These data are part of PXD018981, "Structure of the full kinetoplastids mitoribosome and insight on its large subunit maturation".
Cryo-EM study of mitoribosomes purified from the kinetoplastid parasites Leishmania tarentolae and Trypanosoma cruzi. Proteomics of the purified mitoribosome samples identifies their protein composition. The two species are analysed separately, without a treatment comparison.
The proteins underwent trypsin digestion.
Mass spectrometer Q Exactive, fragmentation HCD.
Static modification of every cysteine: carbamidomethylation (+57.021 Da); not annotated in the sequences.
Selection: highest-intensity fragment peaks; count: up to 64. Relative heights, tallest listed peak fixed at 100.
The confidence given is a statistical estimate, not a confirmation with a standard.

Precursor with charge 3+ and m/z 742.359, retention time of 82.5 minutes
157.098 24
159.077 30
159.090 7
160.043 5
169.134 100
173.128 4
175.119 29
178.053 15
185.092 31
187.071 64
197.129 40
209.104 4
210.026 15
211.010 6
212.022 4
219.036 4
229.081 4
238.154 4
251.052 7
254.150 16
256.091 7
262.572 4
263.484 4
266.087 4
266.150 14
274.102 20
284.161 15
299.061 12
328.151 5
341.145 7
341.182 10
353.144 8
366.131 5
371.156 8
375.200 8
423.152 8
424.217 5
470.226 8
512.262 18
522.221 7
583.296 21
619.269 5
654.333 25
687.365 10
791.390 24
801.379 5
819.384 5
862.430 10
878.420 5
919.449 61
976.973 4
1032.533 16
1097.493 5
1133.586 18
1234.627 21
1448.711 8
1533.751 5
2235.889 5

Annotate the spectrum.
{"157.10": "VG internal", "159.08": "a2", "169.13": "PV-CO internal", "175.12": "y1", "185.09": "SP internal", "187.07": "b2", "197.13": "PV internal", "209.10": "AH internal", "254.15": "PVG internal", "256.09": "b3-H2O", "266.15": "SPV-H2O internal", "274.10": "b3", "284.16": "SPV internal", "341.18": "SPVG internal", "353.14": "b4-H2O", "366.13": "SYD internal", "371.16": "b4", "375.20": "y3", "423.15": "GSYD internal", "470.23": "b5", "512.26": "y4", "583.30": "y5", "619.27": "PVGSYD internal", "654.33": "y6", "791.39": "y7", "862.43": "y8", "878.42": "y17(2+)", "919.45": "y9", "1032.53": "y10", "1133.59": "y11", "1234.63": "y12", "1448.71": "y14"}

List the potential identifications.
  GESPVGSYDVTTLGAHAAHAER (99%)

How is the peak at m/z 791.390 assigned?
The identity of the m/z 791.390 peak is y7: the last 7 residues (HAAHAER), charge 1+.

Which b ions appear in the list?
b2, b3, b4 and b5.

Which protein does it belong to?
Uncharacterized protein (LtaPh_2716400, A0A640KKM9, Leishmania tarentolae), residues 333 to 354.